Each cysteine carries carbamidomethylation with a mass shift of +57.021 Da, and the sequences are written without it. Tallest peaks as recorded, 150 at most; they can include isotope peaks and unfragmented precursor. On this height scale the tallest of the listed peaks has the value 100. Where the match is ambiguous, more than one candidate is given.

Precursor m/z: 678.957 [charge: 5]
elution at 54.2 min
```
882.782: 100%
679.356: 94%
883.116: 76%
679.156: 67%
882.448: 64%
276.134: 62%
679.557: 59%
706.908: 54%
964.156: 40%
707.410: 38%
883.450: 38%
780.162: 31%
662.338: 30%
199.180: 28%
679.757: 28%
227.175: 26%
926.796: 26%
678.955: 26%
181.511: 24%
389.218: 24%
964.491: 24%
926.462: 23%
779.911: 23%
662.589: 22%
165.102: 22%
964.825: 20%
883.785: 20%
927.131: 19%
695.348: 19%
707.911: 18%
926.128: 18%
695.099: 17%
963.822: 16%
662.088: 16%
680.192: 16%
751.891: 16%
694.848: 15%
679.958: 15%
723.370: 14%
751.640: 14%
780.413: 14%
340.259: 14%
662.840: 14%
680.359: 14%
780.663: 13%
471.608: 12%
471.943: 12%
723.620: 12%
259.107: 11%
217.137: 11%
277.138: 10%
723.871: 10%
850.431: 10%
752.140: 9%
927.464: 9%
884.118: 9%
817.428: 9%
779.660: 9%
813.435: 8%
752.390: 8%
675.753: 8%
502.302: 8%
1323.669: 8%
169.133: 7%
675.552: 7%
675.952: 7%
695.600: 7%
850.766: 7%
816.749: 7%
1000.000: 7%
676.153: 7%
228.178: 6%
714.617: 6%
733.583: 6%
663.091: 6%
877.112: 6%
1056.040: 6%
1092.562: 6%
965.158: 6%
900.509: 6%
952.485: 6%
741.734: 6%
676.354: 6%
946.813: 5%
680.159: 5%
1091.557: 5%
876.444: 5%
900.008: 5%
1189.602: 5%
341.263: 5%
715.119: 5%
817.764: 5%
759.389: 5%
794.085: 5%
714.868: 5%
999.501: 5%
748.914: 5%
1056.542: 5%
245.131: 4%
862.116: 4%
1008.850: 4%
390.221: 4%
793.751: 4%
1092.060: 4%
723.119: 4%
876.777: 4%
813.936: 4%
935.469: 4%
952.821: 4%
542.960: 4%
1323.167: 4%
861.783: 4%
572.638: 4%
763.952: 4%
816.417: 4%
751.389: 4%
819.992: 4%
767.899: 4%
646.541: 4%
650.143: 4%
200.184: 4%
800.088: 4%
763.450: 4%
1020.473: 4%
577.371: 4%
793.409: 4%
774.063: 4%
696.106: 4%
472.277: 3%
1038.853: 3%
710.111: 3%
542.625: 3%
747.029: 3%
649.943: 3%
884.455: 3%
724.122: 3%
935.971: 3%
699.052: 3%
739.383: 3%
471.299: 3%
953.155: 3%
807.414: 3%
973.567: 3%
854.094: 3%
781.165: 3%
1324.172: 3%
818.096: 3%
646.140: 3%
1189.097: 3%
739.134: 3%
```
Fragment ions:
  259.11 b2-NH3
  276.13 b2
  277.14 b2+i
  340.26 internal LIL
  341.26 internal LIL+i
  389.22 b3
  390.22 b3+i
  471.30 internal LILM
  502.30 b4
  542.63 y14(3+)
  542.96 y14(3+)+i
  577.37 y5
  675.55 precursor-NH3(5+)
  675.75 precursor-NH3(5+)+i
  675.95 precursor-NH3(5+)+2i
  676.15 precursor-NH3(5+)+3i
  678.96 precursor(5+)
  679.16 precursor(5+)+i
  679.36 precursor(5+)+2i
  679.56 precursor(5+)+3i
  748.91 y13(2+)
  813.44 y14(2+)
  813.94 y14(2+)+i
  816.42 y22(3+)
  816.75 y22(3+)+i
  817.43 b15-NH3(2+)
  882.45 y24(3+)
  882.78 y24(3+)+i
  883.12 y24(3+)+2i
  883.45 y24(3+)+3i
  926.13 y25(3+)
  926.46 y25(3+)+i
  926.80 y25(3+)+2i
  927.13 y25(3+)+3i
  935.47 y16(2+)
  935.97 y16(2+)+i
  963.82 y26(3+)
  964.16 y26(3+)+i
  964.49 y26(3+)+2i
  964.83 y26(3+)+3i
  999.50 y17(2+)
  1000.00 y17(2+)+i
  1056.04 y18(2+)
  1056.54 y18(2+)+i
  1091.56 y19(2+)
  1092.06 y19(2+)+i
  1092.56 y19(2+)+2i
  1323.17 y24(2+)
  1323.67 y24(2+)+i
  1324.17 y24(2+)+2i
Top hit: FQLILMPTAGHAIQEDEPDRTAEHLLGFLK
Estimated confidence: 90%
PTMs: none
Formula: C153H240N40O45S
Calculated monoisotopic mass: 3389.7442 Da
Matched intensity: 51%
Precursor neutral mass: 3389.749 Da
Stretches of unproven order: F1-Q2, P7-T8, A9-H11, E15-D16, P18-L25, L26-K30

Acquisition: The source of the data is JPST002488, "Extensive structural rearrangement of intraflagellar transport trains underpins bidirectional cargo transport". Biological source: Chlamydomonas reinhardtii. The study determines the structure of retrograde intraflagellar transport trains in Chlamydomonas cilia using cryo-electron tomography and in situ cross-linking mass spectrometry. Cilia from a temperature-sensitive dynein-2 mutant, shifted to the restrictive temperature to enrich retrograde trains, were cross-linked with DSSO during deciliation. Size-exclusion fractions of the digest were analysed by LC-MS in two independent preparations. Recorded for this sample: strain: CC-4422 (dhc1b-3, mt+); genotype: dhc1b-3 temperature-sensitive dynein-2 heavy chain mutant; material: cilia; treatment: 34 °C for 10 hours, in situ DSSO cross-linking; medium: Tris-acetate-phosphate (TAP); extract: DSSO cross-linked peptides, size exclusion chromatography fraction; fraction: SEC A4. The protease here was trypsin. MS used: Orbitrap Eclipse.